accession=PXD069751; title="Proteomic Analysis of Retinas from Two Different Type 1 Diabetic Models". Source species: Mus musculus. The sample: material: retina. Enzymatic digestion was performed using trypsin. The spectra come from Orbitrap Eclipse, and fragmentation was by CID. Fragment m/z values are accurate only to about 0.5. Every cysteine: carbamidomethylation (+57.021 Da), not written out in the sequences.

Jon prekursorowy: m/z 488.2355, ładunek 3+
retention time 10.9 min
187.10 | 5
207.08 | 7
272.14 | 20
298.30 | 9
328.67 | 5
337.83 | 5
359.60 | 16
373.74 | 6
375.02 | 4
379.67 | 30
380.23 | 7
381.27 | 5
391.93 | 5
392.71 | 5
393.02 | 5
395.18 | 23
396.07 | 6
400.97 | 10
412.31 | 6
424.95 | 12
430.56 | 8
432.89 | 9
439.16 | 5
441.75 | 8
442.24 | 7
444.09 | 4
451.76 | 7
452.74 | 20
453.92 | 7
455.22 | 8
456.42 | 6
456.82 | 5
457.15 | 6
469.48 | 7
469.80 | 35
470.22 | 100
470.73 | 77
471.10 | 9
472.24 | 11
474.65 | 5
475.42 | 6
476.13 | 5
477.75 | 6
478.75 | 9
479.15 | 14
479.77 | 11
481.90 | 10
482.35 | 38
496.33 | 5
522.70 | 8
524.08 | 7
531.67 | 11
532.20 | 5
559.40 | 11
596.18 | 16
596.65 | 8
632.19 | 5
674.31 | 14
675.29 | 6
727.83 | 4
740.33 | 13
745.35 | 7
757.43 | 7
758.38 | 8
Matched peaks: y2 at 272.14, y4 at 472.24, y5 at 559.40, y6 at 674.31, y6²⁺ at 337.83, y7 at 745.35, y9²⁺ at 470.22, b6²⁺ at 359.60, b8²⁺ at 452.74, b10²⁺ at 531.67, b11²⁺ at 596.18, y4-NH3 at 455.22, b10-H2O²⁺ at 522.70, b3 or b7²⁺ at 395.18, precursor-H2O³⁺ at 482.35, y6+i at 675.29
Matches:
#1 KHEEPPADSAEPR [0.99]
Mods: none | Precursor mass error: -0.1 ppm | Intensity explained: 41% | From protein: Tubby-related protein 1 (Tulp1, Q9Z273) | Measured neutral mass: 1461.685 Da | Residues the ladder does not order: K1-E4, P12-R13